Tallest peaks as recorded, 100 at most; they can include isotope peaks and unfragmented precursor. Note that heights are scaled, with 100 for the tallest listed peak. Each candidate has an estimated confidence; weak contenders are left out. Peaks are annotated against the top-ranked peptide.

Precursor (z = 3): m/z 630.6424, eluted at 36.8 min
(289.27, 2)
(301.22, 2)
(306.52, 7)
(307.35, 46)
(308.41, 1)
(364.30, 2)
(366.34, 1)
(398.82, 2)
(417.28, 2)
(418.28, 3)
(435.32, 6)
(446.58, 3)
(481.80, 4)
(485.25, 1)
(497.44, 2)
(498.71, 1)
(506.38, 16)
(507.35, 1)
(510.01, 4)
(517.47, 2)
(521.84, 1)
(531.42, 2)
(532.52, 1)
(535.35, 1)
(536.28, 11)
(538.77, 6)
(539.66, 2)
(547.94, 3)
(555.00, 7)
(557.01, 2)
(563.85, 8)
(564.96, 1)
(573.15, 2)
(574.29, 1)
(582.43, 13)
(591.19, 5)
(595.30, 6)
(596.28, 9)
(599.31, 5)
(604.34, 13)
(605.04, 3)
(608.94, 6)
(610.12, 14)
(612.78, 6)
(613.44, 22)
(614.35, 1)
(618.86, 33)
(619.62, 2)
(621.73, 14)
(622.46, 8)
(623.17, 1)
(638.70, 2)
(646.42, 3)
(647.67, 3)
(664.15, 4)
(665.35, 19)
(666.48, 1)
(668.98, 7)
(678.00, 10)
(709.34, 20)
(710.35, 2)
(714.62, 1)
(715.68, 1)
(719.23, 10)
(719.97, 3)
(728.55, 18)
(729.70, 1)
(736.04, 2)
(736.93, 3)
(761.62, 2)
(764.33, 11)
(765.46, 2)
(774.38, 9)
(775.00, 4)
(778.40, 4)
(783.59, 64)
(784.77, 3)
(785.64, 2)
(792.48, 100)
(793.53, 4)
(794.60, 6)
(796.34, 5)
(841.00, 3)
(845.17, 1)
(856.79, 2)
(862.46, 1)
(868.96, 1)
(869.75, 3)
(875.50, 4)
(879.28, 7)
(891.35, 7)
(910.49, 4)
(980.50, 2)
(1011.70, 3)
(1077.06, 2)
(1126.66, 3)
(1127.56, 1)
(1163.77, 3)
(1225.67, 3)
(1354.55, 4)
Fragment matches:
792.48 b14^2
783.59 b14-18^2
307.35 y3
613.44 b11^2
709.34 b6
665.35 y6
728.55 b13^2
506.38 b9^2
604.34 b11-18^2
582.43 y11-18^2
536.28 y5
764.33 y7
678.00 b12^2
719.23 b13-18^2
596.28 b5
563.85 b10^2
435.32 y4
796.34 b7
591.19 y11^2
910.49 b8
1354.55 b12
778.40 b7-18
547.94 y10^2
418.28 y4-17
1225.67 b11
841.00 b15^2
417.28 y4-18
980.50 y9
710.35 b6 13C
765.46 y7 13C
666.48 y6 13C
Peptide: HEVTEISNTDVETQPGK[+6.0201] (confident, 99%)
PTMs: a heavy SILAC label on K17 | Mass error: -3.0 ppm | Intensity explained: 62% | Bond coverage: 11 of 16 | Protein match: AHNAK nucleoprotein (Ahnak, E9Q616) | Location: 188-204 | Organism: Mus musculus | Measured neutral mass: 1888.905 Da | Residues the ladder does not order: H1-E5, G16-K17

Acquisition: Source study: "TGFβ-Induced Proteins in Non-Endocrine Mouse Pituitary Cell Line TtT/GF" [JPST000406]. Organism of origin: Mus musculus. Sample conditions: strain: TtT/GF; material: cultured cells; silac mix: vehicle (light) and TGFβ (heavy); fraction: fraction 3. The protein sample was treated with trypsin for digestion. Acquisition was done on LTQ Orbitrap. Fragment masses are of low resolution, good to about 0.5 m/z.